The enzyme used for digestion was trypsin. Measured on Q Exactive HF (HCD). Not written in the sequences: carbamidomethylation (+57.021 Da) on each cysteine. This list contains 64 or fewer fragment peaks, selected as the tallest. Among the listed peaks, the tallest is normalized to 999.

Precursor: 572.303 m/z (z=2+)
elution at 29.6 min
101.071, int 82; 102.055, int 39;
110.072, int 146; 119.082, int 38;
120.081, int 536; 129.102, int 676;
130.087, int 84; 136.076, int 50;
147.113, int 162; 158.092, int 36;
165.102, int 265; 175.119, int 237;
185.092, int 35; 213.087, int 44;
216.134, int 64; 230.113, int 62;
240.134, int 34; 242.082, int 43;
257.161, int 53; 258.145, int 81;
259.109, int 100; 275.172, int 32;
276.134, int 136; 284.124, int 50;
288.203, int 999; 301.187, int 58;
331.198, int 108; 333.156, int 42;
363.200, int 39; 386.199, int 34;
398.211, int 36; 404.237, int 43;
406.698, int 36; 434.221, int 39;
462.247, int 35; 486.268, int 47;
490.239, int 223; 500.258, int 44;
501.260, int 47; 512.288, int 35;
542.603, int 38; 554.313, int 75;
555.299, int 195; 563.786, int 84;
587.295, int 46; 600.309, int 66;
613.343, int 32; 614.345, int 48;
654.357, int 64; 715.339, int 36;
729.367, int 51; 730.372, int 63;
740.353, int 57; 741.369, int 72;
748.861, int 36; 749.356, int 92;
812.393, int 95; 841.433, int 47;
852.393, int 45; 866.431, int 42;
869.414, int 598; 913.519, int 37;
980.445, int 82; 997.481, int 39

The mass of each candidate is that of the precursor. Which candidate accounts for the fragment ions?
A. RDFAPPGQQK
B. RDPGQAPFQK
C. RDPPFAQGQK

Chosen: A (RDFAPPGQQK). Looking at matched b and y ions, we get 9 for A, 4 for B and 6 for C.

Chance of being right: 90%
Peaks accounted for: 101.07 (Imm-Q); 120.08 (Imm-F); 129.10 (y1-H2O); 130.09 (y1-NH3); 147.11 (y1); 257.16 (y2-H2O); 258.15 (y2-NH3); 275.17 (y2); 363.20 (y7++); 386.20 (y3-NH3); 462.25 (a4); 490.24 (b4); 563.79 (precursor-NH3++); 587.30 (b5); 654.36 (y6); 741.37 (b7); 841.43 (a8); 852.39 (b8-NH3); 869.41 (b8); 997.48 (b9)
Another precursor seems to contribute: FQGPDNGQGPK/2 at m/z 572.77, with 276.13 (b2); 301.19 (y3); 333.16 (b3); 486.27 (y5); 600.31 (y6); 715.34 (y7); 812.39 (y8)